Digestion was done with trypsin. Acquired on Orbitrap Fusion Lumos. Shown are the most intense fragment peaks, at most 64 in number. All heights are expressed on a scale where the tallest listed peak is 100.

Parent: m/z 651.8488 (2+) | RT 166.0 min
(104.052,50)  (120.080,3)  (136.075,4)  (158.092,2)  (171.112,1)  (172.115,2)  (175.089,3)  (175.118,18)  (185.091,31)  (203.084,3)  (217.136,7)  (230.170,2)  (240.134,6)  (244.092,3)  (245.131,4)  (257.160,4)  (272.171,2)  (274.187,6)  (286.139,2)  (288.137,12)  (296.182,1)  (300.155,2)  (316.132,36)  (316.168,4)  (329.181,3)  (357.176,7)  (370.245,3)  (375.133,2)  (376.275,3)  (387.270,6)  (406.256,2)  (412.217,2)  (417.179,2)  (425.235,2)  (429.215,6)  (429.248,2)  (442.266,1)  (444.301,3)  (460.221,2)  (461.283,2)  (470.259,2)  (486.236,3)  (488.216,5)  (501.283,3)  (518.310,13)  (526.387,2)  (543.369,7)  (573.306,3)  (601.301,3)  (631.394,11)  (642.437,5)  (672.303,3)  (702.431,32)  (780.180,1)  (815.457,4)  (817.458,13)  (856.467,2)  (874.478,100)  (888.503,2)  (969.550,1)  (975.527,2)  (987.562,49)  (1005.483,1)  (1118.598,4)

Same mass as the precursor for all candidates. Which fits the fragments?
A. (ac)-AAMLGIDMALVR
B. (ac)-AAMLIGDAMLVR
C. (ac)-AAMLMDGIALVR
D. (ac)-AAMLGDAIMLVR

Option D: (ac)-AAMLGDAIMLVR.

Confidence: 0.99
Fragment annotation: 175.118 (y1+), 274.187 (y2+), 387.270 (y3+), 518.310 (y4+), 631.394 (y5+), 702.431 (y6+), 817.458 (y7+), 874.478 (y8+), 987.562 (y9+), 1118.598 (y10+), 185.091 (b2+), 316.132 (b3+), 429.215 (b4+), 486.236 (b5+), 672.303 (b7+), 158.092 (y1-NH3+), 257.160 (y2-NH3+), 370.245 (y3-NH3+), 501.283 (y4-NH3+), 856.467 (y8-H2O+), 969.550 (y9-H2O+), 288.137 (a3+), 171.112 (internal-LG), 175.089 (internal-AM-CO), 203.084 (internal-AM), 217.136 (internal-ML-CO), 244.092 (internal-GDA), 245.131 (internal-ML), 286.139 (internal-LGD), 300.155 (internal-DAI), 316.168 (internal-AML), 357.176 (internal-LGDA), 417.179 (internal-MLGD), 429.248 (internal-AIML), 104.052 (imm M)